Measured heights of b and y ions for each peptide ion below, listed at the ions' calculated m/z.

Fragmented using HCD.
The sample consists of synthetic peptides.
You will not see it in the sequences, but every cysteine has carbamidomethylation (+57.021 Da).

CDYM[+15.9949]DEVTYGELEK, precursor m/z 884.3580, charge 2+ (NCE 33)
147.113 <28> (y1)
276.155 <25> (y2)
389.239 <41> (y3)
518.282 <16> (y4)
575.304 <62> (y5)
738.367 <54> (y6)
839.415 <100> (y7)
938.483 <58> (y8)
1067.526 <25> (y9)
1182.552 <72> (y10)
1329.588 <17> (y11)
1492.651 <6> (y12)

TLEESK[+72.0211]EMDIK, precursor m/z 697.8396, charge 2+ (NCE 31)
147.113 <42> (y1)
215.139 <100> (b2)
260.197 <39> (y2)
344.182 <19> (b3)
375.224 <17> (y3)
418.215 <10> (y6 2+)
445.211 <5> (b7 2+)
461.731 <6> (y7 2+)
473.224 <6> (b4)
506.264 <22> (y4)
560.256 <3> (b5)
590.774 <2> (y9 2+)
635.307 <26> (y5)
647.316 <4> (y10 2+)
835.423 <13> (y6)
889.415 <1> (b7)
922.455 <38> (y7)
1020.455 <1> (b8)
1051.498 <35> (y8)
1180.540 <79> (y9)
1248.566 <1> (b10)
1293.624 <1> (y10)

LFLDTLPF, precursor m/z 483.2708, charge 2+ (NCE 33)
166.086 <3> (y1)
261.160 <21> (b2)
263.139 <100> (y2)
374.244 <4> (b3)
376.223 <1> (y3)
489.271 <3> (b4)
590.318 <3> (b5)
703.403 <1> (b6)

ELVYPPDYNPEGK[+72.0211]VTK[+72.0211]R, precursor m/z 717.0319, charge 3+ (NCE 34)
175.119 <83> (y1)
243.134 <89> (b2)
342.202 <37> (b3)
375.235 <11> (y2)
476.283 <33> (y3)
529.796 <39> (y8 2+)
575.351 <44> (y4)
774.389 <6> (y12 2+)
775.467 <14> (y5)
814.398 <9> (b7)
822.915 <70> (y13 2+)
832.489 <93> (y6)
961.531 <26> (y7)
977.461 <14> (b8)
1058.584 <100> (y8)
1091.504 <11> (b9)
1172.627 <12> (y9)
1335.690 <8> (y10)
1547.770 <14> (y12)

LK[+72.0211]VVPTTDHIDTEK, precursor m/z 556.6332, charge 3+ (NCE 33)
147.113 <24> (y1)
276.155 <3> (y2)
314.207 <56> (b2)
371.690 <5> (y6 2+)
377.203 <14> (y3)
413.276 <24> (b3)
429.204 <1> (y7 2+)
479.727 <5> (y8 2+)
492.230 <12> (y4)
512.344 <7> (b4)
530.251 <39> (y9 2+)
578.778 <100> (y10 2+)
605.314 <9> (y5)
628.312 <13> (y11 2+)
677.846 <5> (y12 2+)
742.373 <17> (y6)
777.904 <2> (y13 2+)
857.400 <8> (y7)
958.448 <19> (y8)
1059.495 <17> (y9)
1156.548 <53> (y10)
1255.616 <5> (y11)

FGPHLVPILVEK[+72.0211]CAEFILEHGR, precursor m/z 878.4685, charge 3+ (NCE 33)
175.119 <89> (y1)
232.140 <8> (y2)
369.199 <12> (y3)
374.711 <7> (b7 2+)
436.243 <8> (y7 2+)
487.795 <8> (b9 2+)
498.242 <21> (y4)
552.293 <18> (b5)
611.326 <33> (y5)
651.361 <45> (b6)
724.410 <22> (y6)
861.498 <20> (b8)
871.478 <25> (y7)
974.582 <21> (b9)
1071.558 <23> (y9)
1073.651 <20> (b10)
1230.143 <100> (b21 2+)

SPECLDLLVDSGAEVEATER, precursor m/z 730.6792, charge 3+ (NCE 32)
175.119 <100> (y1)
185.092 <17> (b2)
304.162 <12> (y2)
314.135 <15> (b3)
352.682 <5> (y6 2+)
405.209 <32> (y3)
417.204 <2> (y7 2+)
452.722 <5> (y8 2+)
474.165 <13> (b4)
476.246 <52> (y4)
524.749 <1> (y10 2+)
605.289 <91> (y5)
688.339 <3> (y13 2+)
702.276 <17> (b6)
704.357 <90> (y6)
802.394 <5> (y15 2+)
815.360 <69> (b7)
833.400 <65> (y7)
904.437 <23> (y8)
928.444 <84> (b8)
961.458 <38> (y9)
1003.473 <9> (y18 2+)
1027.513 <15> (b9)
1048.491 <30> (y10)
1142.540 <6> (b10)
1163.517 <56> (y11)
1262.586 <6> (y12)
1286.593 <1> (b12)
1486.673 <2> (b14)